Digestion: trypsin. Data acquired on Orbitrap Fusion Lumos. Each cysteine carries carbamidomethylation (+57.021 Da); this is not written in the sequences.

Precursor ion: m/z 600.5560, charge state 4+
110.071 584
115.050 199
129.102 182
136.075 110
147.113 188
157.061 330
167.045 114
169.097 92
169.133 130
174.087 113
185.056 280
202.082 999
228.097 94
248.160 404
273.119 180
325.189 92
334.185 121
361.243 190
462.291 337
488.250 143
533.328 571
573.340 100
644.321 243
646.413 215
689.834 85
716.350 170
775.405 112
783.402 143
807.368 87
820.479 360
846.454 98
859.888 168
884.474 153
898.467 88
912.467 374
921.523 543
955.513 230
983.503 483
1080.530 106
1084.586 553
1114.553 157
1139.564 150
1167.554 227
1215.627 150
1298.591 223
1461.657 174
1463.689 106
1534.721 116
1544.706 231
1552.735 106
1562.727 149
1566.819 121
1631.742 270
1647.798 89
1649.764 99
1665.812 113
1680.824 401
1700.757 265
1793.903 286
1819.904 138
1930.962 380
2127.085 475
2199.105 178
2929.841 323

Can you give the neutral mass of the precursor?
Neutral mass = 4 × (m/z − 1.00728) = 2398.195 Da.

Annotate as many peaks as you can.
y1 +K	147.113
y2 +T	248.160
y3 +L	361.243
y4 +T	462.291
y5 +A	533.328
y6 +L	646.413
y8 +SS	820.479
y9 +T	921.523
y10 +Y	1084.586
y11 +M	1215.627
y15^2	783.402
y16 +D	1680.824
y17 +I	1793.903
y18 +H	1930.962
y18^3	644.321
y20 +PV	2127.085
b2 +SN	202.082
b3 +A	273.119
y1-18	129.102
b2-17	185.056
b12-17	1167.554
b13-17	1298.591
b14-17	1461.657
a2	174.087
GG internal	115.050
AP internal	169.097
PVH internal	334.185
imm H	110.071
imm Y	136.075

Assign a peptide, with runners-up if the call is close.
SNAPVHIDVGGHMYTSSLATLTK
Confidence: 99%
Lower-ranked matches: none found

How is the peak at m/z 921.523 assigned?
m/z 921.523 is y9: the last 9 residues (TSSLATLTK), charge 1+.

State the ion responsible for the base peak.
m/z 202.082 = b2; the first 2 residues (SN), charge 1+.